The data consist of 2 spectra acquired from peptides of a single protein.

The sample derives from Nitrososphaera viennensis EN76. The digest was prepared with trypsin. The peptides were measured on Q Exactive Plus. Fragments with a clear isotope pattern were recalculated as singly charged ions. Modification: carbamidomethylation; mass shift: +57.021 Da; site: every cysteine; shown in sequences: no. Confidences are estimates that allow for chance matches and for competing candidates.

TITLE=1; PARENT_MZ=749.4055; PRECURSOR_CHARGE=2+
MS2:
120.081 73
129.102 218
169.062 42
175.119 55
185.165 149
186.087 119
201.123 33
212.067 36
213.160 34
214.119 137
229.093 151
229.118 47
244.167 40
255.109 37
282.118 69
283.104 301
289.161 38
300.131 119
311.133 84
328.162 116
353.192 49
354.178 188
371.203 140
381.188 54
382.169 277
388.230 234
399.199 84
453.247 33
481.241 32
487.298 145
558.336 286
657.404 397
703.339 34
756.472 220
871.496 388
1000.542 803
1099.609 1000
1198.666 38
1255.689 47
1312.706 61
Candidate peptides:
1. ANGGVVEDVVAVVNR | 98%
Assignments: 175.119 (y1); 289.161 (y2); 388.230 (y3); 487.298 (y4); 558.336 (y5); 657.404 (y6); 756.472 (y7); 871.496 (y8); 1000.542 (y9); 1099.609 (y10); 1255.689 (y12); 186.087 (b2); 300.131 (b4); 399.199 (b5); 371.203 (y3-NH3); 169.062 (b2-NH3); 282.118 (b4-H2O); 283.104 (b4-NH3); 381.188 (b5-H2O); 382.169 (b5-NH3); 481.241 (b6-NH3); 201.123 (internal-VE-CO); 214.119 (internal-VN); 229.093 (internal-NGG); 229.118 (internal-VE); 328.162 (internal-NGGV)

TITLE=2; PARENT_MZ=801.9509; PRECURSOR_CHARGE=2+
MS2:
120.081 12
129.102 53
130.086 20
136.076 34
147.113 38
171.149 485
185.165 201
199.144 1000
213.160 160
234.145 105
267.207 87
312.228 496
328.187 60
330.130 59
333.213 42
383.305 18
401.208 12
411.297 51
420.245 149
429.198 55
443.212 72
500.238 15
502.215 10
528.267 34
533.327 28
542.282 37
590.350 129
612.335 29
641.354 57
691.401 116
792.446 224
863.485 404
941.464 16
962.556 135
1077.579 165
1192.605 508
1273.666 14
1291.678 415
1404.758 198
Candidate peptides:
1. VVIVDDVATTGLSVSK | 99%
Assignments: 147.113 (y1); 234.145 (y2); 333.213 (y3); 420.245 (y4); 533.327 (y5); 590.350 (y6); 691.401 (y7); 792.446 (y8); 863.485 (y9); 962.556 (y10); 1077.579 (y11); 1192.605 (y12); 1291.678 (y13); 1404.758 (y14); 199.144 (b2); 312.228 (b3); 411.297 (b4); 641.354 (b6); 129.102 (y1-H2O); 130.086 (y1-NH3); 1273.666 (y13-H2O); 171.149 (a2); 383.305 (a4); 185.165 (internal-VI-CO); 213.160 (internal-VI); 328.187 (internal-IVD); 330.130 (internal-VDD); 429.198 (internal-VDDV); 443.212 (internal-IVDD)

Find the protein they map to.
Orotate phosphoribosyltransferase (pyrE, A0A060HR74).

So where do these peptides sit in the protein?
VVIVDDVATTGLSVSK (119-134), ANGGVVEDVVAVVNR (141-155).

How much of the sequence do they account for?
31 out of 210 residues (15%).